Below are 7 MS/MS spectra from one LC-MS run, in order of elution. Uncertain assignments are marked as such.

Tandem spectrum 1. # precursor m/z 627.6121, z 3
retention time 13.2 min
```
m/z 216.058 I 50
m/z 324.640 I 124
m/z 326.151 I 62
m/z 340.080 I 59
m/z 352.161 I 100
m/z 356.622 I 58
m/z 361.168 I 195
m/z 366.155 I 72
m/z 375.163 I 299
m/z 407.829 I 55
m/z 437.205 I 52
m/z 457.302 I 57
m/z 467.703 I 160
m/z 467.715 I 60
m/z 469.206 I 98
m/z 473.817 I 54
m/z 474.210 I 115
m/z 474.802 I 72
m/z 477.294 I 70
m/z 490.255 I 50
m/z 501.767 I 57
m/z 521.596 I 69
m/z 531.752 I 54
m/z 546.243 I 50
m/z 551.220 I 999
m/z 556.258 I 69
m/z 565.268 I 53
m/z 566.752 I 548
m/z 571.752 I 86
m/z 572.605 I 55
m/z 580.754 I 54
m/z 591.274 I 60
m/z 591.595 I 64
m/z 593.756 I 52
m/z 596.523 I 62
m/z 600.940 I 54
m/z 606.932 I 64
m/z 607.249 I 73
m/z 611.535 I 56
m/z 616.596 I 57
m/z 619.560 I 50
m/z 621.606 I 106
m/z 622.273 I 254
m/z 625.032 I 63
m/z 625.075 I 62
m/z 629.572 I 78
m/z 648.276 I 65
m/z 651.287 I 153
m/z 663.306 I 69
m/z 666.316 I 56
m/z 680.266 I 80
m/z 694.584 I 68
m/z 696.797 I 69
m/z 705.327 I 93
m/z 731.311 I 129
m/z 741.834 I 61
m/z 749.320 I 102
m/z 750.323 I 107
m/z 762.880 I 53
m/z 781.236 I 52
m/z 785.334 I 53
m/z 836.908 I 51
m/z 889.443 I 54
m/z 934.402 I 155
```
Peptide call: HSDPNPTPTPGEPM[+15.9949]KME, 0.50; else HSDPNPTPTPGEPMKM[+15.9949]E, 0.40
The peaks do not settle the modification site.
Peak identities for the leading candidate: 551.220 is b5; 566.752 is y10²⁺; 375.163 is b7²⁺; 467.703 is y8²⁺; 934.402 is y8; 651.287 is y5; 731.311 is b7-H2O; 324.640 is b6²⁺; 474.210 is b9²⁺; 621.606 is parent-H2O³⁺; 749.320 is b7; 607.249 is b12-NH3²⁺; 366.155 is b7-H2O²⁺; 648.276 is b6; 326.151 is y5²⁺

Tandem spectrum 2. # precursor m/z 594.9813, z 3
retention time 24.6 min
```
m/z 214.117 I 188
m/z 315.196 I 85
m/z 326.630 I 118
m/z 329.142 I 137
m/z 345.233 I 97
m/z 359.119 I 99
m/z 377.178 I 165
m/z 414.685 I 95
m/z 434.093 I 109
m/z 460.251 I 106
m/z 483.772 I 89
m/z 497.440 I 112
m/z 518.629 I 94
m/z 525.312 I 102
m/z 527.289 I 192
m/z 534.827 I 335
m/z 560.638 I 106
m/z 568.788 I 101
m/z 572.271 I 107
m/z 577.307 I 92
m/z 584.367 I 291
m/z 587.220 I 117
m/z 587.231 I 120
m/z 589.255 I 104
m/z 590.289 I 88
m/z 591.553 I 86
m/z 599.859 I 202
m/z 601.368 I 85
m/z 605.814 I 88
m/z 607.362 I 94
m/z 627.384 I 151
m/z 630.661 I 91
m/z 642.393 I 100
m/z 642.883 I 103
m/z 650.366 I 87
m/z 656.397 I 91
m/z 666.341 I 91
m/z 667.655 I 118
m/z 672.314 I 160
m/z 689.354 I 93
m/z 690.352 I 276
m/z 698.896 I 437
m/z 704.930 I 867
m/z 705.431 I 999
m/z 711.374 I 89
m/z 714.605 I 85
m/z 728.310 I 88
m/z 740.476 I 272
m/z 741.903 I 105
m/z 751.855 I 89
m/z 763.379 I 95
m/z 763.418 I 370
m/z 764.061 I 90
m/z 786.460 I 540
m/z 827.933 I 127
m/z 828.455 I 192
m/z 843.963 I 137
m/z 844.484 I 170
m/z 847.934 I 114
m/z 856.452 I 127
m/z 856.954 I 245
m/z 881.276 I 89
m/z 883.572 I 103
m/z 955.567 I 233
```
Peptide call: AGEEDNVISQIQRPVK, 0.99
Peak identities: 698.896 is y12²⁺; 763.418 is y13²⁺; 534.827 is y9²⁺; 584.367 is y10²⁺; 740.476 is y6; 856.954 is y15²⁺+i; 955.567 is y8; 329.142 is int(DNV); 827.933 is y14²⁺; 856.452 is y15²⁺; 847.934 is y15-NH3²⁺; 359.119 is int(EDN)

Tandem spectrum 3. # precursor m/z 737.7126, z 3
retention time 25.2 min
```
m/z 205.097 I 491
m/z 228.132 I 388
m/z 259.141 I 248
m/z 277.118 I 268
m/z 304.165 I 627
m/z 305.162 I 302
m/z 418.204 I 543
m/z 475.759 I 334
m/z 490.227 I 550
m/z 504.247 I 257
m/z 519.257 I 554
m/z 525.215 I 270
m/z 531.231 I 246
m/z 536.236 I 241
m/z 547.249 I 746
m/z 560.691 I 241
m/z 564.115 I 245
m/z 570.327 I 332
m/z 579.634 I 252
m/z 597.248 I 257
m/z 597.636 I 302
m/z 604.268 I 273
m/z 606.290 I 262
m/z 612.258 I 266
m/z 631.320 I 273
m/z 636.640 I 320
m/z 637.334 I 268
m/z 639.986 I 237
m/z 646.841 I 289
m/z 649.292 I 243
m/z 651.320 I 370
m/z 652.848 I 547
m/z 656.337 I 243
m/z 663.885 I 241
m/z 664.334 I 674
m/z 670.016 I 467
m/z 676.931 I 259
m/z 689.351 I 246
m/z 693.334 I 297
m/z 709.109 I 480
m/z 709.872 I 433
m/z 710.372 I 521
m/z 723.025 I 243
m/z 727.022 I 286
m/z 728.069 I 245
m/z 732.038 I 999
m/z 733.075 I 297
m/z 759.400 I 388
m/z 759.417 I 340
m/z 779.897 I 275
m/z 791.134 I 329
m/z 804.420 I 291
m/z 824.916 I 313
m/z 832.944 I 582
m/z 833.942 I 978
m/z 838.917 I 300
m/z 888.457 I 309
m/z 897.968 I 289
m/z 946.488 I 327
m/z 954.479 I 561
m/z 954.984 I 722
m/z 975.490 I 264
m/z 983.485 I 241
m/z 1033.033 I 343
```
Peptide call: FGVNEFVNPKEHDKPVQQV, 0.99
Peak identities: 732.038 is parent-NH3³⁺; 547.249 is b5; 954.984 is y16²⁺+i; 304.165 is b3; 832.944 is y14²⁺; 954.479 is y16²⁺; 519.257 is a5; 490.227 is int(VNEF); 652.848 is y11²⁺; 418.204 is b4; 710.372 is y12²⁺+i; 205.097 is b2; 709.872 is y12²⁺; 228.132 is y2-H2O; 759.400 is y13²⁺; 475.759 is y8²⁺; 570.327 is y5; 888.457 is y15-H2O²⁺; 631.320 is b11²⁺; 983.485 is b17²⁺

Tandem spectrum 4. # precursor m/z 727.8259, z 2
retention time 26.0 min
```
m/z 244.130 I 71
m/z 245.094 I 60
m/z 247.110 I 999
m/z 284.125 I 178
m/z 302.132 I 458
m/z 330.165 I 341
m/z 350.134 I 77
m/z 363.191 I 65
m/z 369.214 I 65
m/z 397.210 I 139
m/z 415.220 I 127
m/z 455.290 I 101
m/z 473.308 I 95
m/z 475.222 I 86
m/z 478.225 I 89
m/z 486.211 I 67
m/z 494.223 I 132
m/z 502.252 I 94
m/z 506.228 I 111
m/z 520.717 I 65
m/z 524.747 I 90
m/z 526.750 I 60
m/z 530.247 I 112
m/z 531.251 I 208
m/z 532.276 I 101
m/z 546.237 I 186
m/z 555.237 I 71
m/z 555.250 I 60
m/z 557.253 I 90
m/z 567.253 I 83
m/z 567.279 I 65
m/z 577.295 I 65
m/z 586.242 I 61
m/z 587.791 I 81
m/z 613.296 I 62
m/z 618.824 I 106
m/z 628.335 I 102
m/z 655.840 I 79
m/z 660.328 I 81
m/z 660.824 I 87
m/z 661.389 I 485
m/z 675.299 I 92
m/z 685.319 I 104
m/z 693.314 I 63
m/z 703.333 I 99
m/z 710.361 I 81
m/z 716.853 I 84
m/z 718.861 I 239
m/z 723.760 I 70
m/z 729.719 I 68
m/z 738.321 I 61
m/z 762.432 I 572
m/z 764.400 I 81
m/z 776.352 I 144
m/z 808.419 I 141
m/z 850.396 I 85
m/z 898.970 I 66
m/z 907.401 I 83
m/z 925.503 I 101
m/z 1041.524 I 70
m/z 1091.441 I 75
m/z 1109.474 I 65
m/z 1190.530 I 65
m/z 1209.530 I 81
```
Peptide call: EDKTTQFGSDVPM, 0.85
Peak identities: 247.110 is y2; 302.132 is int(SDV); 546.237 is b10-H2O²⁺; 284.125 is int(SDV-H2O); 685.319 is b6-H2O; 703.333 is b6; 557.253 is b5-H2O; 478.225 is int(TTQF); 850.396 is b7; 907.401 is b8; 555.237 is b10²⁺; 1109.474 is b10; 1190.530 is b11-H2O

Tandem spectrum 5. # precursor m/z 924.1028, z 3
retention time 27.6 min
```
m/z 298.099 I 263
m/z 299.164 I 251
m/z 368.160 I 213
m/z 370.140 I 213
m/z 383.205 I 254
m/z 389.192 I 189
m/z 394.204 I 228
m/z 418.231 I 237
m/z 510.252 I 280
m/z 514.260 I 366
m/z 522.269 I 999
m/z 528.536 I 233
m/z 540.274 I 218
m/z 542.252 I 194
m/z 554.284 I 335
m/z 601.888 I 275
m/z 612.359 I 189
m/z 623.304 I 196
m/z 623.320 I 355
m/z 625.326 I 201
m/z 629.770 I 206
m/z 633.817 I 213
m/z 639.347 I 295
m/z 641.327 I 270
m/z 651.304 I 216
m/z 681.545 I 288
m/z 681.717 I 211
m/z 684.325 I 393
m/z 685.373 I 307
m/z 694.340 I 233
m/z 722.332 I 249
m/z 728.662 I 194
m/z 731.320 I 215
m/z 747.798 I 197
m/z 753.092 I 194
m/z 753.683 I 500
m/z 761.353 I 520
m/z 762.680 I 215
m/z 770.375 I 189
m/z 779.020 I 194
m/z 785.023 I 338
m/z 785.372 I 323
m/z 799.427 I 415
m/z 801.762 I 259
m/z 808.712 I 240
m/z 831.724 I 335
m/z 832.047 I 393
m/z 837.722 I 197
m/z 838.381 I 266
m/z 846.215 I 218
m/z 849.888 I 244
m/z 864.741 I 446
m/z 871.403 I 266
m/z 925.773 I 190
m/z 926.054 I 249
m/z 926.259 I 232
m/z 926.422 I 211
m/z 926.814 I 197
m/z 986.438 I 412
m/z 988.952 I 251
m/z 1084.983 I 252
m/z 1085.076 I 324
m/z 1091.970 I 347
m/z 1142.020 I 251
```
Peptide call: QDAAGVASAEMRNNPDATATPGGVAASVAA, 0.60
Peak identities: 799.427 is y10; 986.438 is b20²⁺; 514.260 is a6; 298.099 is b3-NH3; 849.888 is b17²⁺; 418.231 is y5; 651.304 is b13²⁺; 368.160 is b4-H2O; 542.252 is b6

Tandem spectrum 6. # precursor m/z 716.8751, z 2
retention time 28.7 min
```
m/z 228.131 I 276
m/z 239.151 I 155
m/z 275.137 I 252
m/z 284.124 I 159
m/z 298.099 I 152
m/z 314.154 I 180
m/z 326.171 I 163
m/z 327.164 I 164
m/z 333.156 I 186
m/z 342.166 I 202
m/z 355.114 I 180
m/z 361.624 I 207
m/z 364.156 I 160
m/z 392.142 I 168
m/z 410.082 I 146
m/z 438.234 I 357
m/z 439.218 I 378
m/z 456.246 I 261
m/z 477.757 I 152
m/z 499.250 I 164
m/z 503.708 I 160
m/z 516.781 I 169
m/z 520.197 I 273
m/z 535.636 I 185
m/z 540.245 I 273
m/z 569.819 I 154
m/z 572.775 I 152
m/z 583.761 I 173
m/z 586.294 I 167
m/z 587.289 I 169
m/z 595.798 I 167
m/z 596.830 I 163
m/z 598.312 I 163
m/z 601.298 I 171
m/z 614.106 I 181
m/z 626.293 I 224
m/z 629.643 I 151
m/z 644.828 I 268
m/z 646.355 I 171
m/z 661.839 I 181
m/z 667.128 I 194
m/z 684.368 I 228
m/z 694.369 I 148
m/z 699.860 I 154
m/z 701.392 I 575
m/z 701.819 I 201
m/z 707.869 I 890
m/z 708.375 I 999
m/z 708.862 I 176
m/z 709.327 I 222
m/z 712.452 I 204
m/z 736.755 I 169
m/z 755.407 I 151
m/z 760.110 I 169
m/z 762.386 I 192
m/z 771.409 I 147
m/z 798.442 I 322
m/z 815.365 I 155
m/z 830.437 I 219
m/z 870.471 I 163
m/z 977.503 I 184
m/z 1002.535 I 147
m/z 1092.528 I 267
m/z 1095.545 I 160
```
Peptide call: QVIDFEQKLQQG, 0.90
Peak identities: 708.375 is parent-H2O²⁺+i; 707.869 is parent-H2O²⁺; 701.392 is y6; 439.218 is b4-NH3; 438.234 is b4-H2O; 228.131 is b2; 1092.528 is y9; 456.246 is b4; 684.368 is y6-NH3; 830.437 is y7; 977.503 is y8; 392.142 is int(DFE); 586.294 is b5-NH3

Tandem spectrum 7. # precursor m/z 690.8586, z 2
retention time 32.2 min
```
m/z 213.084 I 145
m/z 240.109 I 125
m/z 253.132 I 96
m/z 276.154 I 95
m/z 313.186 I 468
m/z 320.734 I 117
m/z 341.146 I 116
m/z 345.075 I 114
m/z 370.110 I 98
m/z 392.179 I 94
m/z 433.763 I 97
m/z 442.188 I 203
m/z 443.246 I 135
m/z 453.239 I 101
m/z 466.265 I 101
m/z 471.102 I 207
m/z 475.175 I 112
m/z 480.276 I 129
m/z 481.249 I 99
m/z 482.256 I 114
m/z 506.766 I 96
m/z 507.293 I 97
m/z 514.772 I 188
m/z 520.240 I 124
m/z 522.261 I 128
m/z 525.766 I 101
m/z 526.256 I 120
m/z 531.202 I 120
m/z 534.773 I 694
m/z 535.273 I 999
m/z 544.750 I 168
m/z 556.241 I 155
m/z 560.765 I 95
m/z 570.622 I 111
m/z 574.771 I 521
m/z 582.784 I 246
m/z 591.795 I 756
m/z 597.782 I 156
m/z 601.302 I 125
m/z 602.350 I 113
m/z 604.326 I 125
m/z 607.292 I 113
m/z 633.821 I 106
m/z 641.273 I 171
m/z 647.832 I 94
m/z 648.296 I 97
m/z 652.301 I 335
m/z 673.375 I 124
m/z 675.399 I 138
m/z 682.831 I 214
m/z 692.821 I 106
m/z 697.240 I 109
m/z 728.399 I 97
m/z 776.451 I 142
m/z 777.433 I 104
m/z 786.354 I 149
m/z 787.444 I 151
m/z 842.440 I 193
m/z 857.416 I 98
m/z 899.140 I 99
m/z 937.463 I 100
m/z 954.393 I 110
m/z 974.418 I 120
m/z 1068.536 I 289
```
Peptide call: VVNPENTFFSVK, 0.90
Peak identities: 591.795 is y10²⁺; 534.773 is y9²⁺; 313.186 is b3; 1068.536 is y9; 582.784 is y10-H2O²⁺; 842.440 is y7; 480.276 is y4; 522.261 is b5-NH3; 526.256 is y9-NH3²⁺; 341.146 is int(NPE); 525.766 is y9-H2O²⁺; 728.399 is y6

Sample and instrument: The study examines how germination, homogenisation of sprouts and co-incubation of homogenates from different species enhance proteolysis of seed proteins. Peptides released from chickpea, lentil, mung bean and broccoli were profiled in soaked seeds, sprouted seeds, and homogenised sprouts incubated alone or mixed with other species. For these measurements the instrument was timsTOF Pro.